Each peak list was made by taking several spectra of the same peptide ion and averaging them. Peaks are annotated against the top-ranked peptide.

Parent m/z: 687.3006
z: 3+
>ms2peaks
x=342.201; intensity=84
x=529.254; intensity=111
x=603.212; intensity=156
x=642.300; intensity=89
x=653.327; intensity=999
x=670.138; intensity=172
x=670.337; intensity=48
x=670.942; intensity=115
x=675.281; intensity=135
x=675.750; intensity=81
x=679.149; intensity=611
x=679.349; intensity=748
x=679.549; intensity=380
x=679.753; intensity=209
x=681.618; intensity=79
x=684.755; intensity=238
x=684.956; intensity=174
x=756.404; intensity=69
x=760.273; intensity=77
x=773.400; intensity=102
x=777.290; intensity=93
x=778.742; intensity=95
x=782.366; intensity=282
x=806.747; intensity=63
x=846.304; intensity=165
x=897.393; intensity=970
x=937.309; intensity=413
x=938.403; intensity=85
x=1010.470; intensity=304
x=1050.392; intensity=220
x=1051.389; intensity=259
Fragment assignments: y6 653.327, y7 +E 782.366, y8 +D 897.393, y9 +I 1010.470, y11^2+ +C(cam)I 642.300, y17^2+ 938.403, b6 603.212, b8 +SS 777.290, b9 +C(cam) 937.309, b10 +I 1050.392, precursor-NH3^3+ 681.618, internal IID 342.201, b10 isotope 1051.389
Peptide: PSTDDSSSC(cam)IIDEPGSQHK - 90%
Modifications: carbamidomethylation on C9; Chemical formula: C82H130N24O36S; Bonds covered: 8 of 18

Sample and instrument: Sample species: Zea mays. Ion dissociation was performed by CID.